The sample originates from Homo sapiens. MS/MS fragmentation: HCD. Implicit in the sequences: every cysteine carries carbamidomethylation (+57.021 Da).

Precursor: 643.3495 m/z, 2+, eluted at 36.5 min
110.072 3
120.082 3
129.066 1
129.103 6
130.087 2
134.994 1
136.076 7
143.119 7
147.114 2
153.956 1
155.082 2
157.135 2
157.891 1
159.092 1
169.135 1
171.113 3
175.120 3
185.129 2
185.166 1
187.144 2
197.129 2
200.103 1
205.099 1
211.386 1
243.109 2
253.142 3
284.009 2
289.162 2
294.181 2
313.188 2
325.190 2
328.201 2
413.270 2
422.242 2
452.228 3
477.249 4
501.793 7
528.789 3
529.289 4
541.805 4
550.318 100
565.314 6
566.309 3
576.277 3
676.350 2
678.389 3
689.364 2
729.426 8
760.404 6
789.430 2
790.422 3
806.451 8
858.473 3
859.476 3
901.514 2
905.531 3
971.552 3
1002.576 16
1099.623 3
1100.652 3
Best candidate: ADPPVQILYNR
Match confidence: 99%
Modified residues: none
Mass error: +1.4 ppm
Matched intensity: 62%
Precursor neutral mass: 1284.684 Da
Fragment annotation:
* 550.318 = y9^2+
* 1002.576 = y8
* 806.451 = y6
* 501.793 = y8^2+
* 136.076 = Y immonium
* 565.314 = y4
* 541.805 = y9-NH3^2+
* 905.531 = y7
* 175.120 = y1
* 452.228 = y3
* 1099.623 = y9
* 678.389 = y5
* 789.430 = y6-NH3
* 294.181 = internal PPV
* 325.190 = internal PVQ
* 289.162 = y2
* 422.242 = internal PPVQ
* 197.129 = internal PV
* 169.135 = internal PV-CO